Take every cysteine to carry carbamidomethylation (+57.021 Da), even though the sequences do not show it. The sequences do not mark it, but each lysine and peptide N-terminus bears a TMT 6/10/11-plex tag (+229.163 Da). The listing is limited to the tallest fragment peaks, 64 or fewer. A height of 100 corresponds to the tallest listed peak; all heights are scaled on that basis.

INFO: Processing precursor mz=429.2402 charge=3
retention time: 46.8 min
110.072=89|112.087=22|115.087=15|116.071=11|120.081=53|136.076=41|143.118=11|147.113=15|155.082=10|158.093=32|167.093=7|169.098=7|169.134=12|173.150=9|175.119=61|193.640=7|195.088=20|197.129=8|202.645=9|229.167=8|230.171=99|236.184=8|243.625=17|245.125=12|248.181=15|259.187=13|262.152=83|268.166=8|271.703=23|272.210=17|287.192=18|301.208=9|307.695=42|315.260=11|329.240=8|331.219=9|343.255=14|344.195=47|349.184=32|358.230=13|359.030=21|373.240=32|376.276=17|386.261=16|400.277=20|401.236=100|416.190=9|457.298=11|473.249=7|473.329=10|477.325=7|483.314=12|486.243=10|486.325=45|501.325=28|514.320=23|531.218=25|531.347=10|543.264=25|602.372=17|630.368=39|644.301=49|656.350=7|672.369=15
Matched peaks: y1 (175.12), y2 (262.15), y3 (349.18), y4 (486.24), y4^2 (243.63), y5 (543.26), y6 (656.35), b1 (343.26), b2 (400.28), b3 (501.33), b4 (630.37), y1-17 (158.09), y2-17 (245.13), b3-18 (483.31), a1 (315.26), a3 (473.33), a4 (602.37), Imm-H (110.07), Imm-R-17 (112.09), whole tag (230.17)
Putative peptide: IGTELGHSSR - 99%
Precursor error: -0.1 ppm; Explained intensity: 43%; Bond coverage: 9 of 9; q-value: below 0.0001; Organism: Drosophila melanogaster; Order not shown by the fragments: none

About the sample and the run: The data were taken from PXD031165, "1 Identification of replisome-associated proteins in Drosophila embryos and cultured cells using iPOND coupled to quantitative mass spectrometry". Derived from Drosophila melanogaster. Experimental condition: extract: iPOND streptavidin pull-down of EdU-labelled nascent chromatin; multiplexed conditions: EdU pulse and thymidine chase replicates. Proteins were proteolysed with trypsin. Fragmentation method: HCD.